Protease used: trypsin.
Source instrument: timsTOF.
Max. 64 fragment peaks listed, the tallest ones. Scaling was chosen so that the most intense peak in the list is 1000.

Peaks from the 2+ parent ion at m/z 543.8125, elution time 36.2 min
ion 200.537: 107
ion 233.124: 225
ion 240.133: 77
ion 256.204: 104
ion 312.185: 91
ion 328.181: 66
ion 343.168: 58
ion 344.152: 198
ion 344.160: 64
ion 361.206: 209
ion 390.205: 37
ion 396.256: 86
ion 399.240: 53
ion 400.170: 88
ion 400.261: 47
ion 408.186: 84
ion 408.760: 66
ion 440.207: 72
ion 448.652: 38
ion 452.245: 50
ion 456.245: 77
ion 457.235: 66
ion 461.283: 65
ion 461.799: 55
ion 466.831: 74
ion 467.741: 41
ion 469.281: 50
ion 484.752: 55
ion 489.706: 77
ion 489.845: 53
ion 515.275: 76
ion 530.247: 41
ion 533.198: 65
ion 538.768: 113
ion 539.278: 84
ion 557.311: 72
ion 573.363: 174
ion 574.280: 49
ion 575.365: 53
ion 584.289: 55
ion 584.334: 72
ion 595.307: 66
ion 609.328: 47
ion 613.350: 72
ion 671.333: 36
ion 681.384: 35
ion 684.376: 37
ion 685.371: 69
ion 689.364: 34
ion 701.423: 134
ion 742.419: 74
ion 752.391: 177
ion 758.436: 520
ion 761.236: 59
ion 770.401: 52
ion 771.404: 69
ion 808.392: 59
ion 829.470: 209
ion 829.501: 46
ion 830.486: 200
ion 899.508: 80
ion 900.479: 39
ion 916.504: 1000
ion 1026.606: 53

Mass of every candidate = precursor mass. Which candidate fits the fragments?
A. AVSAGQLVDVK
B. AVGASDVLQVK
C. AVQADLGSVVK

A
Matches among the b and y ions: 6 for A, 2 for B and 1 for C.

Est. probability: 0.99
Annotation: 240.133 is b3-18 | 344.152 is internal-SAGQ | 361.206 is y3 | 456.245 is internal-QLVD | 573.363 is y5 | 609.328 is b7-18 | 701.423 is y6 | 758.436 is y7 | 829.470 is y8 | 916.504 is y9